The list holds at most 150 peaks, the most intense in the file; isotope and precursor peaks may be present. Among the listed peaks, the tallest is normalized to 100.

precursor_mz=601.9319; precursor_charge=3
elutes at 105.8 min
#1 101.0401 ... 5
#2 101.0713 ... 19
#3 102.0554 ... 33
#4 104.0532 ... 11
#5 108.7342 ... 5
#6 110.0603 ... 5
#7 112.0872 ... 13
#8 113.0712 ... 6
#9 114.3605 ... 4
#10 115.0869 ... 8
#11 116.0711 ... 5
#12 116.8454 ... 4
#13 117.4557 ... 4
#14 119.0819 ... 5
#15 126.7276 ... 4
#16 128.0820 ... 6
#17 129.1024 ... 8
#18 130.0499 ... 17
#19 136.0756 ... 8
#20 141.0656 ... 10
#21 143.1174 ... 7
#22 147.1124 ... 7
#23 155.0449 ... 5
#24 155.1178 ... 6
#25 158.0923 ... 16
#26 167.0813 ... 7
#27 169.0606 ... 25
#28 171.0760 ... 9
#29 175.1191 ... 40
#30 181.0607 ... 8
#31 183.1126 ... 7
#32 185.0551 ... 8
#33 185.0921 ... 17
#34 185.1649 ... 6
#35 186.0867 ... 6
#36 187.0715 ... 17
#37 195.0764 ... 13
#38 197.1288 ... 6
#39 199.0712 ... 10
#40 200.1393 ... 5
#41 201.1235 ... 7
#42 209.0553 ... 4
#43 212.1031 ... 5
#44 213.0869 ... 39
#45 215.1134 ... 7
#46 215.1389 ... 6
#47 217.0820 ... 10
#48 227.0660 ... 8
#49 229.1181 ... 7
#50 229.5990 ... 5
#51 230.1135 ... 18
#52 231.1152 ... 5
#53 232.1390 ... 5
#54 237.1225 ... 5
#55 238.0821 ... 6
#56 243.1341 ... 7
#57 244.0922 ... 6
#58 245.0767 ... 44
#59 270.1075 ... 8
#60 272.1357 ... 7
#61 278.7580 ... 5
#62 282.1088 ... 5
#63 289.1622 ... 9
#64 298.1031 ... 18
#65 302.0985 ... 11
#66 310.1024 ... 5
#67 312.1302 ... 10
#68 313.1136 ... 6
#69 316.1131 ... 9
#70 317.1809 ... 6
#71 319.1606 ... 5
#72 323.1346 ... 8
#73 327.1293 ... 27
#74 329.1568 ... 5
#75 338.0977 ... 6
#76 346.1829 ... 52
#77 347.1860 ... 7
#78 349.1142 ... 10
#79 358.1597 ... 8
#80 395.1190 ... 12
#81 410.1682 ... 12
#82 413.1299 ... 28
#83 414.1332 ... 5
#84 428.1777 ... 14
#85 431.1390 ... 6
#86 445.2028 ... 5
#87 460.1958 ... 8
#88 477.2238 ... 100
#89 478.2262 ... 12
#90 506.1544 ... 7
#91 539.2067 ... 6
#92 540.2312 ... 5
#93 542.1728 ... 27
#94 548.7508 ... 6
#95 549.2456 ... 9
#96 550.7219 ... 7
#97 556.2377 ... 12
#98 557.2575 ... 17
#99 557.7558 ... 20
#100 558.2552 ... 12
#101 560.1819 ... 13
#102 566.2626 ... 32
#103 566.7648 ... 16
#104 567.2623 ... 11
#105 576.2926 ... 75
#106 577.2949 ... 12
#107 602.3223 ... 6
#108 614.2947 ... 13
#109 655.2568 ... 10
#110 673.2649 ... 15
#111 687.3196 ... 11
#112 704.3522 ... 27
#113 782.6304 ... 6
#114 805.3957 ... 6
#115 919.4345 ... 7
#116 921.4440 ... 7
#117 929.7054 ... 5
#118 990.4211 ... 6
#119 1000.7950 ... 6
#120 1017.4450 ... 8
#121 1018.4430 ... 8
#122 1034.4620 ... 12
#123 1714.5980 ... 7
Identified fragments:
immonium Q	101.0713
a1	102.0554
immonium M	104.0532
immonium R-NH3	112.0872
y1-NH3	158.0923
b2-H2O	169.0606
y1	175.1191
internal PD-CO	185.0921
b2	187.0715
internal TQ-H2O	212.1031
internal PD	213.0869
internal EL-CO	215.1389
internal ED-CO	217.0820
internal ED-H2O	227.0660
internal TQ	230.1135
internal VM	231.1152
internal EL	243.1341
internal ED	245.0767
y2-NH3	272.1357
y2	289.1622
b3-H2O	298.1031
internal GED	302.0985
b3	316.1131
internal PDN	327.1293
y3-NH3	329.1568
y3	346.1829
y3 M+1	347.1860
internal DEL	358.1597
b4-H2O	413.1299
b4-H2O M+1	414.1332
internal PDNT	428.1777
b4	431.1390
y4-NH3	460.1958
y4	477.2238
y4 M+1	478.2262
b5-H2O	542.1728
internal PDNTQ	556.2377
y10-H2O++	557.2575
y10-NH3++	557.7558
y10-NH3++ M+1	558.2552
b5	560.1819
y10++	566.2626
y10++ M+1	566.7648
y10++ M+2	567.2623
y5	576.2926
y5 M+1	577.2949
y11-NH3++	614.2947
b6-H2O	655.2568
b6	673.2649
y12++	687.3196
y6	704.3522
y7	805.3957
y8	919.4345
y9-NH3	1017.4450
y9-NH3 M+1	1018.4430
y9	1034.4620
Shortlist:
* EGEDELPDNTQVMGNR | 0.99
Calculated mass: 1802.7741 Da
Mass error: -0.1 ppm
Measured neutral mass: 1802.774 Da
Order not fixed by the main ion series: E1-G2

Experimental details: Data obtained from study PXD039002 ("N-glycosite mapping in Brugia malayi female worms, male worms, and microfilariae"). The sample material stems from Brugia malayi. The sample: material: whole worms; time: adult male; treatment: PNGase F deglycosylation in 18O water; extract: total tryptic peptides (no enrichment). Proteins were digested with trypsin. Mass spectrometer used: Q Exactive.